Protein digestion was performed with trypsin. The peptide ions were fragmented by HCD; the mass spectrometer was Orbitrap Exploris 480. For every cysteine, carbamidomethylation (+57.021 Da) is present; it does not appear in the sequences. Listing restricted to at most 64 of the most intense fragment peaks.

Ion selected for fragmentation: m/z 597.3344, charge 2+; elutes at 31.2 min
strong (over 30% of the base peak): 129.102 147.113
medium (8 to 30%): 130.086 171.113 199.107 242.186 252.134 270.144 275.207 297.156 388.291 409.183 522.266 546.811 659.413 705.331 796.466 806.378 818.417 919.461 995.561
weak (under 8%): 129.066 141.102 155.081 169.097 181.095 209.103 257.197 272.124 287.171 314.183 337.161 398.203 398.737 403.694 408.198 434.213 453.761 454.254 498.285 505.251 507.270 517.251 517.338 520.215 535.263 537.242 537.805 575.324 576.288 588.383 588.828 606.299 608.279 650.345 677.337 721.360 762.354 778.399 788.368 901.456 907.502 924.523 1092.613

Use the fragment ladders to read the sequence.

For precursor m/z 597.3344 and charge 2+: neutral mass 1192.654 Da.

From a start of water plus a proton (19.018), the y ions read from the C-terminal end:
y1 147.113: +128.095 = K
y2 275.207: +128.094 = K
y3 388.291: +113.084 = L/I
y4 517.338: +129.047 = E
y6 659.413: +142.075 = perhaps A + A
y7 796.466: +137.053 = H
y8 924.523: +128.057 = Q
y9 995.561: +71.038 = A
y10 1092.613: +97.052 = P
MH+ minus the last y ion: 101.05 = T

Reading the b ions from the N-terminus, with a proton (1.007) as the start:
b2 199.107: +198.100 = a gap that may be P + T (this step gives no order)
b3 270.144: +71.037 = A
b4 398.203: +128.059 = Q
b5 535.263: +137.060 = H
b6 606.299: +71.036 = A
b7 677.337: +71.038 = A
b8 806.378: +129.041 = E
b9 919.461: +113.083 = L/I
Interval from the last b ion to the full peptide (MH+ less H2O): 256.19 = perhaps K + K

The matched sequence, TPAQHAAEIKK, has a theoretical mass of 1192.656 Da. Note that the steps do not separate L from I.

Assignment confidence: 0.99
Fragment assignments: y1-H2O = 129.102, y1-NH3 = 130.086, int PA-CO = 141.102, y1 = 147.113, int PA = 169.097, a2 = 171.113, b2-H2O = 181.095, b2 = 199.107, int HA = 209.103, int IK = 242.186, b3-H2O = 252.134, y2-H2O = 257.197, b3 = 270.144, int AAE = 272.124, y2 = 275.207, int PAQ = 297.156, int AQH = 337.161, y3 = 388.291, b4 = 398.203, y7^2+ = 398.737, b8^2+ = 403.694, int AQHA = 408.198, int HAAE = 409.183, int PAQH = 434.213, y8-H2O^2+ = 453.761, y8-NH3^2+ = 454.254, y9^2+ = 498.285, int PAQHA = 505.251, a5 = 507.270, b5-H2O = 517.251, y4 = 517.338, b5 = 535.263, y10-H2O^2+ = 537.805, y10^2+ = 546.811, int PAQHAA = 576.288, b6 = 606.299, y6 = 659.413, b7 = 677.337, b8-H2O = 788.368, y7 = 796.466, b8 = 806.378, b9-H2O = 901.456, y8-NH3 = 907.502, b9 = 919.461, y8 = 924.523, y9 = 995.561, y10 = 1092.613